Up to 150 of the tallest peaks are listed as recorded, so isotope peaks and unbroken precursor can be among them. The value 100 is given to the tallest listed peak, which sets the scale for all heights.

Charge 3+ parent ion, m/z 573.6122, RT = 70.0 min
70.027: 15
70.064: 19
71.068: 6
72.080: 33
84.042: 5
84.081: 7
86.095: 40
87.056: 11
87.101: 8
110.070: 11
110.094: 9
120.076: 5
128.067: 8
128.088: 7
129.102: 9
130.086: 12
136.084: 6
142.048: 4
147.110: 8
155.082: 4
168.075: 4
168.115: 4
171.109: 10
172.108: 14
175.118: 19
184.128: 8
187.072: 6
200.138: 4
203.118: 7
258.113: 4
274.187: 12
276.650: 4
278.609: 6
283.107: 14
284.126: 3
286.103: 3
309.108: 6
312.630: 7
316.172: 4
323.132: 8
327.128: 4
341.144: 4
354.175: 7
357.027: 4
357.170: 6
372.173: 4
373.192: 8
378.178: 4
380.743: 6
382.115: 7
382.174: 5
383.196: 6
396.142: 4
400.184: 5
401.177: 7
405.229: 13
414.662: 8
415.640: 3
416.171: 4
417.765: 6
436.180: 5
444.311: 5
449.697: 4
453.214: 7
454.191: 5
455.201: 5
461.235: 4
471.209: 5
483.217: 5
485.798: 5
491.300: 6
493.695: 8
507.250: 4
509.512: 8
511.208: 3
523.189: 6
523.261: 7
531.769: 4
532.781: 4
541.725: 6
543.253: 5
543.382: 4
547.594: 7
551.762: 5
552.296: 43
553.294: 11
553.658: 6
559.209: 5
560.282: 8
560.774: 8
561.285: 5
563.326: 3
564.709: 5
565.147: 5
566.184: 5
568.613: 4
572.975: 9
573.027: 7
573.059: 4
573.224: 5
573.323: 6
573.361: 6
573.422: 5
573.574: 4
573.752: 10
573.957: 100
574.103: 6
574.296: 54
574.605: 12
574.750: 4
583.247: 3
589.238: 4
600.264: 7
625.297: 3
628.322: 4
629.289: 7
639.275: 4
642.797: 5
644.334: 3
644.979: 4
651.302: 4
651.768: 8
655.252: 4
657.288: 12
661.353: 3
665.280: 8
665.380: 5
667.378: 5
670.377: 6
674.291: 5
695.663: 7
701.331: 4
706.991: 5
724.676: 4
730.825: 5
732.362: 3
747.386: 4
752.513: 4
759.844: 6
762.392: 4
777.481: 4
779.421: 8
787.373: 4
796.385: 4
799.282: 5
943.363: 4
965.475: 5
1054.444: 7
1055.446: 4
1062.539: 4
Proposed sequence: EGNVAEGPGENIFMVR 99%
Mods: none
Intensity explained: 30%
Cleavages seen: 11 of 15
Source protein: Branched-chain-amino-acid aminotransferase (ilvE2, I3R1E3)
Protein positions: 190-205
Taxon: Haloferax mediterranei
Neutral mass: 1717.815 Da
Order not fixed by the main ion series: E1-G2, N3-V4, A5-E6, G9-E10
Annotation:
* 70.064 = immonium P
* 72.080 = immonium V
* 86.095 = immonium L/I
* 87.056 = immonium N
* 175.118 = y1
* 187.072 = b2
* 203.118 = y3^2
* 274.187 = y2
* 276.650 = y4^2
* 283.107 = b3-H2O
* 284.126 = EGP internal
* 341.144 = EGPG internal
* 382.174 = b4-H2O
* 400.184 = b4
* 405.229 = y3
* 453.214 = b5-H2O
* 454.191 = b5-NH3
* 523.261 = y9-NH3^2
* 531.769 = y9^2
* 551.762 = y10-NH3^2
* 552.296 = y4
* 560.282 = y10^2
* 583.247 = b6-NH3
* 600.264 = b6
* 629.289 = a7
* 639.275 = b7-H2O
* 657.288 = b7
* 665.380 = y5
* 701.331 = y13-NH3^2
* 762.392 = y6-NH3
* 779.421 = y6
* 965.475 = y8
* 1054.444 = b11
* 1055.446 = b11 isotope
* 1062.539 = y9

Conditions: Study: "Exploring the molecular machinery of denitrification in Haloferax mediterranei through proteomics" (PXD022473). The analysed material came from Haloferax mediterranei ATCC 33500. The sample: strain: R-4 (ATCC 33500); material: membrane fraction (detergent micelles); genotype: wild type; treatment: anaerobic with 50 mM nitrate (denitrifying); time: 6 days anaerobic incubation; medium: 20% salt water with 0.5% yeast extract; extract: Triton X-100 solubilised membrane proteins; method: reversed-phase peptide LC, positive ESI QTOF, Auto MS/MS. Protein cleavage by trypsin. Frag. method: CID.